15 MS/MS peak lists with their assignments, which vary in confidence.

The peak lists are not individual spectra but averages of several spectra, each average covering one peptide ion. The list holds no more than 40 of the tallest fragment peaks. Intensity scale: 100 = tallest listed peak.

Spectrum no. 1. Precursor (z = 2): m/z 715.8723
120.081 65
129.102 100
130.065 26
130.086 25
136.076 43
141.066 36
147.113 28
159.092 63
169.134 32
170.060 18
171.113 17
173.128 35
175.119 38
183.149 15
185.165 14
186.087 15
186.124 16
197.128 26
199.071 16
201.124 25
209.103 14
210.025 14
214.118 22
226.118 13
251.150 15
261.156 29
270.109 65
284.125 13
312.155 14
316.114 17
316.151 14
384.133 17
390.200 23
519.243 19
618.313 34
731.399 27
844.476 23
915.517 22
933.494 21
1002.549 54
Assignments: [(129.102, "y1-H2O+"), (130.086, "y1-NH3+"), (147.113, "y1+"), (186.124, "y2-H2O+"), (261.156, "y3+"), (316.114, "b3+"), (390.200, "y4+"), (519.243, "y5+"), (618.313, "y6+"), (731.399, "y7+"), (844.476, "y8+"), (915.517, "y9+"), (1002.549, "y10+")]
Candidate: [Formyl]-ASEISALIVEEGGK
How sure: 0.50
Also possible: AS[Formyl]EISALIVEEGGK [0.45]
Same sequence; the site is what is uncertain.

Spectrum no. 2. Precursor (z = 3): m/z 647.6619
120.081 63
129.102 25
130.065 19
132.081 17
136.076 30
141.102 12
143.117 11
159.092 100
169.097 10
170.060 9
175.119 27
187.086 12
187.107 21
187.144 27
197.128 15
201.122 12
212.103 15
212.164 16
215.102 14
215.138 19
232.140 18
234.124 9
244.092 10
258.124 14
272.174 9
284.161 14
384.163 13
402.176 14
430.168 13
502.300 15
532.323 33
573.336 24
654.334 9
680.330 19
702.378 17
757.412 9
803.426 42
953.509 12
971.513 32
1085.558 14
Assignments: [(159.092, "Imm-W"), (175.119, "y1+"), (244.092, "b3+"), (402.176, "a4+"), (430.168, "b4+"), (502.300, "y4+"), (573.336, "y5+"), (702.378, "y6+"), (803.426, "y7+"), (953.509, "y9-H2O+"), (971.513, "y9+"), (1085.558, "y10+")]
Candidate: GDAWIDVVNPATEAVIS[Formyl]R
How sure: 0.99
Modified residues: formylation on S17 | Formula: C85H133N23O29

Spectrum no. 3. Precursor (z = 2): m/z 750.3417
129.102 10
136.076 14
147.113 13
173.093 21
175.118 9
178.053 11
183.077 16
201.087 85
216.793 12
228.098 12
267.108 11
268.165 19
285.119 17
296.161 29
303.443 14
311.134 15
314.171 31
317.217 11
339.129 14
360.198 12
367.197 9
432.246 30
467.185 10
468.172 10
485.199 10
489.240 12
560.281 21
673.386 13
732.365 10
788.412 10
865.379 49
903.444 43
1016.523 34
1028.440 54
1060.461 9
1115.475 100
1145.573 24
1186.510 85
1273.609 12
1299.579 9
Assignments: [(136.076, "Imm-Y"), (173.093, "a2+"), (175.118, "y1+"), (183.077, "b2-H2O+"), (201.087, "b2+"), (296.161, "b3-H2O+"), (314.171, "b3+"), (360.198, "y3+"), (367.197, "b4-H2O+"), (489.240, "y4+"), (560.281, "y5+"), (865.379, "y7+"), (1028.440, "y8+"), (1115.475, "y9+"), (1186.510, "y10+")]
Candidate: EAIASYDW[Trp->Kynurenin]AENAR
How sure: 0.99
Modified residues: oxidation to kynurenine on W8 | Formula: C64H94N18O24

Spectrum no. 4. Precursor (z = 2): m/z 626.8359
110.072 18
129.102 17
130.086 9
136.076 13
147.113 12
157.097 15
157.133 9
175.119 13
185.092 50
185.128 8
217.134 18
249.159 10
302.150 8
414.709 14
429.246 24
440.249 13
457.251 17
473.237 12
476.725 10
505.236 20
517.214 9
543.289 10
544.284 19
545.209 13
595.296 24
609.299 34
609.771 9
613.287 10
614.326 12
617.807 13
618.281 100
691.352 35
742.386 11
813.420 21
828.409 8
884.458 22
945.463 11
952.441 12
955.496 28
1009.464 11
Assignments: [(129.102, "y1-H2O+"), (130.086, "y1-NH3+"), (147.113, "y1+"), (157.097, "a2+"), (185.092, "b2+"), (429.246, "y4+"), (440.249, "b5+"), (543.289, "y5+"), (614.326, "y6+"), (742.386, "y7+"), (813.420, "y8+"), (884.458, "y9+"), (955.496, "y10+")]
Candidate: [Acetyl]-AAIAAAQANPNAK
How sure: 0.99
Modified residues: acetylation on the N-terminus | Formula: C53H89N17O18

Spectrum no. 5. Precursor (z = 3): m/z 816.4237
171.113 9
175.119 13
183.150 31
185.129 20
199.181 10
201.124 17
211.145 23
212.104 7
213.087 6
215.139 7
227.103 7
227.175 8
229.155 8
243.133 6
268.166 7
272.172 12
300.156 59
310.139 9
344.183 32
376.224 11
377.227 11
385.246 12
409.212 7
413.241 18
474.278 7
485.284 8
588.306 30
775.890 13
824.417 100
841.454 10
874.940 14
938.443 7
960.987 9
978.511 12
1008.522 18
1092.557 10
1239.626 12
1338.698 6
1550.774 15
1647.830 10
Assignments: [(175.119, "y1+"), (185.129, "b2+"), (199.181, "internal IL-CO"), (213.087, "internal PD"), (215.139, "internal LT"), (227.175, "internal IL"), (243.133, "internal LE"), (272.172, "y2+"), (300.156, "b3+"), (310.139, "internal PPD"), (385.246, "a4+"), (409.212, "internal PPDV"), (413.241, "b4+"), (485.284, "y4+"), (841.454, "y7+"), (978.511, "y8+"), (1092.557, "y9+")]
Candidate: ALDILTATPPDVF[Deamidated]NHNLENVPR
How sure: 0.90
Modified residues: deamidation on F13 | Formula: C109H171N29O35

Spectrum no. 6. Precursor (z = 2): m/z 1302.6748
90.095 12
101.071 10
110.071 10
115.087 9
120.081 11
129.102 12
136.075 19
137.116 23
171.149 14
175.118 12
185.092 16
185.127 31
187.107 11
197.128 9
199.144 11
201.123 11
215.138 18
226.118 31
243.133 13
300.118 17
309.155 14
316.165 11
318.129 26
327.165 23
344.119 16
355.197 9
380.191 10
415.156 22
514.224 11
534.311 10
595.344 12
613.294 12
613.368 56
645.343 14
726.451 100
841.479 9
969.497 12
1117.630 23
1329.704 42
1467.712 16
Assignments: [(101.071, "Imm-Q"), (120.081, "Imm-F"), (136.075, "Imm-Y"), (171.149, "a2+"), (185.127, "y1+"), (199.144, "b2+"), (226.118, "internal PQ"), (309.155, "internal PQT-H2O"), (316.165, "internal PAF"), (327.165, "internal PQT"), (344.119, "internal NDN"), (415.156, "internal NDNA"), (534.311, "internal PQTAK[Label:13C(6)15N(2)]"), (613.294, "b6+"), (613.368, "y5+"), (726.451, "y6+"), (841.479, "y7+"), (1117.630, "y9+"), (1329.704, "y11+")]
Candidate: VVNDNAPQTAK[Label:13C(6)15N(2)]EPDYLDIPAFLR[Label:13C(6)15N(4)]
How sure: 0.90
Modified residues: a heavy SILAC label on K11 and a heavy SILAC label on R23 | Formula: C104[13C]12H180N24[15N]6O37

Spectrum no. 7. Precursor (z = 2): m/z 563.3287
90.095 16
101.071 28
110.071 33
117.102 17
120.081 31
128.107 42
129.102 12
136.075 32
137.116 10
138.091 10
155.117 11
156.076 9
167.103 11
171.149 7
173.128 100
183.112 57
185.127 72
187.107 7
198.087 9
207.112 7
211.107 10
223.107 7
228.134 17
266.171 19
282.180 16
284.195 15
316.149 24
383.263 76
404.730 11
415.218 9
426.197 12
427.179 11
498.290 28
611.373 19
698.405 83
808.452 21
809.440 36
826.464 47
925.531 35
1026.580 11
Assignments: [(101.071, "Imm-Q"), (173.128, "a2+"), (183.112, "b2-H2O+"), (185.127, "y1+"), (228.134, "internal VQ"), (282.180, "b3-H2O+"), (284.195, "y2+"), (316.149, "internal SLD"), (383.263, "y3+"), (404.730, "y7-H2O++"), (415.218, "internal SLDV"), (498.290, "y4+"), (611.373, "y5+"), (698.405, "y6+"), (808.452, "y7-H2O+"), (809.440, "y7-NH3+"), (826.464, "y7+"), (925.531, "y8+"), (1026.580, "y9+")]
Candidate: VTVQSLDVVR[Label:13C(6)15N(4)]
How sure: 0.99
Modified residues: a heavy SILAC label on R10 | Formula: C42[13C]6H86N10[15N]4O16

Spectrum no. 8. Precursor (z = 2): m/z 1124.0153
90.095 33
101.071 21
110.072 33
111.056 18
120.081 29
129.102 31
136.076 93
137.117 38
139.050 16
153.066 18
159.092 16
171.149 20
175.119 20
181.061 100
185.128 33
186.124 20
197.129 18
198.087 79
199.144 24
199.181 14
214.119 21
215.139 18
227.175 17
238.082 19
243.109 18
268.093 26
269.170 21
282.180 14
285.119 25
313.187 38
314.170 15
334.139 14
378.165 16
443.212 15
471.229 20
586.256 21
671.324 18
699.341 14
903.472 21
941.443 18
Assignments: [(101.071, "Imm-Q"), (129.102, "y1-H2O+"), (136.076, "Imm-Y")]
Candidate: NM[Carbamidomethyl]STY[Carbamidomethyl]VDYIINQIDSDNK
How sure: 0.35
Also possible: NMSTY[Carbamidomethyl]VDYIINQIDSD[Carbamidomethyl]NK [0.10]; NMSTY[Carbamidomethyl]VDYIINQID[Carbamidomethyl]SDNK [0.05]; NMSTY[Carbamidomethyl]VD[Carbamidomethyl]YIINQIDSDNK [0.05]
Same sequence; the site is what is uncertain.

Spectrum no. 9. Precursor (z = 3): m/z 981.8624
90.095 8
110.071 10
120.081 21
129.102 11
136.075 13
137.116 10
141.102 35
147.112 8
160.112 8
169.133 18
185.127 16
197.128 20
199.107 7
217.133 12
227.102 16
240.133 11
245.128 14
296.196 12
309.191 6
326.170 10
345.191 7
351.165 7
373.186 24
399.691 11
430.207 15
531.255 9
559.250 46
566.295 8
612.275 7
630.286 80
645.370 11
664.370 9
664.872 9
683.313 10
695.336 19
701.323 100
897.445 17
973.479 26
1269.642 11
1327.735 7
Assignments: [(110.071, "Imm-H"), (120.081, "Imm-F"), (129.102, "y1-H2O+"), (147.112, "y1+"), (645.370, "y5+"), (664.370, "y11++"), (664.872, "y11++ isotope"), (1327.735, "y11+")]
Candidate: FGQGE[Carbamidomethyl]VAPVVAPAPAPAPEVQTKHFTLK
How sure: 0.45
Also possible: [Carbamidomethyl]-FGQGEVAPVVAPAPAPAPEVQTKHFTLK [0.05]; FGQGEVAPVVAPAPAPAPEVQTK[Carbamidomethyl]HFTLK [0.05]
Same sequence; the site is what is uncertain.

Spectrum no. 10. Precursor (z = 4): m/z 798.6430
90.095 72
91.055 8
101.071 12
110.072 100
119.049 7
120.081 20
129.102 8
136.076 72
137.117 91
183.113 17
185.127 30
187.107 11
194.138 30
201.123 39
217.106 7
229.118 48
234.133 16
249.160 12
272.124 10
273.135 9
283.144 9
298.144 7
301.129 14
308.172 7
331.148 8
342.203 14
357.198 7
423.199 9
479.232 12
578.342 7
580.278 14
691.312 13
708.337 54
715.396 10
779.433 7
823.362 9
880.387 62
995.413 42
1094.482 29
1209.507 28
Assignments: [(101.071, "Imm-Q"), (110.072, "Imm-H"), (120.081, "Imm-F"), (136.076, "Imm-Y"), (185.127, "y1+"), (187.107, "internal SV"), (194.138, "internal GK[Label:13C(6)15N(2)]"), (201.123, "a2+"), (229.118, "b2+"), (272.124, "internal VDG"), (273.135, "internal HY-CO"), (301.129, "internal HY"), (308.172, "internal GLH"), (342.203, "b3+"), (357.198, "internal YGK[Label:13C(6)15N(2)]"), (423.199, "internal DGLH"), (479.232, "y3+"), (580.278, "y4+"), (691.312, "y5-NH3+"), (708.337, "y5+"), (823.362, "y6+"), (880.387, "y7+"), (995.413, "y8+"), (1094.482, "y9+")]
Candidate: LDLYGK[Label:13C(6)15N(2)]VDGLHYFSDDK[Dimethyl:2H(6)13C(2)]SVDGDQTYMR[Label:13C(6)15N(4)]
How sure: 0.90
Modified residues: a heavy SILAC label on K6, a heavy dimethyl label on K17 and a heavy SILAC label on R27 | Formula: C126[13C]14H203[2H]6N29[15N]6O47S

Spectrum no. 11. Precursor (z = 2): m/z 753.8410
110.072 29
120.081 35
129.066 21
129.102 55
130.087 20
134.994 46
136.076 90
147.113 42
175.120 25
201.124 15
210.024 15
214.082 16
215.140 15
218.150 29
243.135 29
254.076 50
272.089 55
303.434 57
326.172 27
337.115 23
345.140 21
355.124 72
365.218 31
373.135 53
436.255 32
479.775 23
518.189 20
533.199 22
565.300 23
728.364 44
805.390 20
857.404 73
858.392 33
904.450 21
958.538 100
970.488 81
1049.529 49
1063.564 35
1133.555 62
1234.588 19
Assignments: [(120.081, "Imm-F"), (129.102, "y1-H2O+"), (130.087, "y1-NH3+"), (136.076, "Imm-Y"), (147.113, "y1+"), (201.124, "y2-NH3+"), (218.150, "y2+"), (365.218, "y3+"), (436.255, "y4+"), (565.300, "y5+"), (728.364, "y6+"), (857.404, "y7+"), (970.488, "y8+"), (1133.555, "y9+"), (1234.588, "y10+")]
Candidate: [Carbamyl]-NDTYLEYEAFAK
How sure: 0.99
Modified residues: carbamylation on the N-terminus | Formula: C68H95N15O24

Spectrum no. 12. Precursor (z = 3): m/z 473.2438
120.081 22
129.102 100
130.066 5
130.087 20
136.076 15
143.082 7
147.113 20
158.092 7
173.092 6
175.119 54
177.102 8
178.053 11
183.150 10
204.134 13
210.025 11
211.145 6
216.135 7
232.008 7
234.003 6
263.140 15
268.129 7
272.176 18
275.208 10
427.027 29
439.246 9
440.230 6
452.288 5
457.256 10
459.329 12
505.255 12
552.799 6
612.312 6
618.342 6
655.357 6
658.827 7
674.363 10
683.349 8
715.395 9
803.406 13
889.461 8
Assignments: [(129.102, "y1-H2O+"), (130.087, "y1-NH3+"), (147.113, "y1+"), (275.208, "y2+"), (459.329, "y4+"), (552.799, "y10++"), (889.461, "y8+")]
Candidate: [Formyl]-EGVSKDDAEALKK
How sure: 0.50
Also possible: EGVS[Formyl]KDDAEALKK [0.30]; EGVSK[Formyl]DDAEALKK [0.05]
Same sequence; the site is what is uncertain.

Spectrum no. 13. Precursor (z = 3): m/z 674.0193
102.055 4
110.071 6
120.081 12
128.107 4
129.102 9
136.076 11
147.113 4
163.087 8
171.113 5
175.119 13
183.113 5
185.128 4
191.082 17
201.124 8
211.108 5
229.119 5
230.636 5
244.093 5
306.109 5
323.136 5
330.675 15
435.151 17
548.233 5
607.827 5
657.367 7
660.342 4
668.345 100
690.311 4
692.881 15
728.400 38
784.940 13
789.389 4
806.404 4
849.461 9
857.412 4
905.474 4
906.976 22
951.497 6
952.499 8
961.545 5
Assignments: [(102.055, "Imm-E"), (171.113, "internal AV"), (175.119, "y1+"), (185.128, "internal IA"), (230.636, "y3++"), (306.109, "b3-NH3+"), (323.136, "b3+"), (330.675, "y5++"), (435.151, "b4-NH3+"), (548.233, "b5-NH3+"), (607.827, "y10++"), (657.367, "y11++"), (660.342, "y5+"), (668.345, "parent-NH3+++"), (690.311, "b7-NH3+"), (692.881, "y12++"), (728.400, "y13++"), (784.940, "y14++"), (806.404, "b8+"), (849.461, "y15++"), (857.412, "y7-NH3+"), (905.474, "b9+")]
Candidate: KGDEIAAVVLQVDAERER + a sodium ion in place of a proton (+21.982 Da) (site open)
How sure: 0.99

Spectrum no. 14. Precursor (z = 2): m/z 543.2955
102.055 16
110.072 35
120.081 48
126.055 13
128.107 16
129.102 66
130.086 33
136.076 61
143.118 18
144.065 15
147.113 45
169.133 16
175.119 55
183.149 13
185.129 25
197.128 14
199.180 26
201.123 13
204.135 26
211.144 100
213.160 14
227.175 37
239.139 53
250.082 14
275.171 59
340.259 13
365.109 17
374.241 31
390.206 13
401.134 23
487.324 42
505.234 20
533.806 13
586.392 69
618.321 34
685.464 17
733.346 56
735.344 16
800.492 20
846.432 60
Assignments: [(102.055, "Imm-E"), (129.102, "y1-H2O+"), (130.086, "y1-NH3+"), (144.065, "a1+"), (147.113, "y1+"), (204.135, "y2+"), (275.171, "y3+"), (374.241, "y4+"), (401.134, "b3+"), (487.324, "y5+"), (586.392, "y6+"), (685.464, "y7+"), (800.492, "y8+")]
Candidate: [Acetyl]-ENDVVLVAGK
How sure: 0.99
Modified residues: acetylation on the N-terminus | Formula: C47H80N12O17

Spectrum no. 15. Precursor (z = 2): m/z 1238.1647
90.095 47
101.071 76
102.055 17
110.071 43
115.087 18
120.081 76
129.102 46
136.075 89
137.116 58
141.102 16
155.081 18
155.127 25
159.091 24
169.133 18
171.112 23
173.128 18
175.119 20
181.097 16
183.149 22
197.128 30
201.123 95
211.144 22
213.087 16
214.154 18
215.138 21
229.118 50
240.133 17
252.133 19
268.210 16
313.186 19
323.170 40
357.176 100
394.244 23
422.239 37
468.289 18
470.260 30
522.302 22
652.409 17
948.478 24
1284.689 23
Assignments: [(101.071, "Imm-Q"), (102.055, "Imm-E"), (136.075, "Imm-Y"), (137.116, "y1-H2O+"), (155.127, "y1+"), (201.123, "a2+"), (229.118, "b2+"), (240.133, "internal APA"), (268.210, "y2+"), (313.186, "internal QLA"), (323.170, "internal PPQ"), (357.176, "b3+"), (422.239, "internal PPQV"), (468.289, "y4+"), (470.260, "b4+"), (652.409, "y6+"), (1284.689, "y12+")]
Candidate: DIQLATPPQVGAPATEYAALAELK[Label:13C(6)15N(2)]
How sure: 0.90
Modified residues: a heavy SILAC label on K24 | Formula: C105[13C]6H179N25[15N]2O36

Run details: organism=Escherichia coli. Fragmentation | HCD.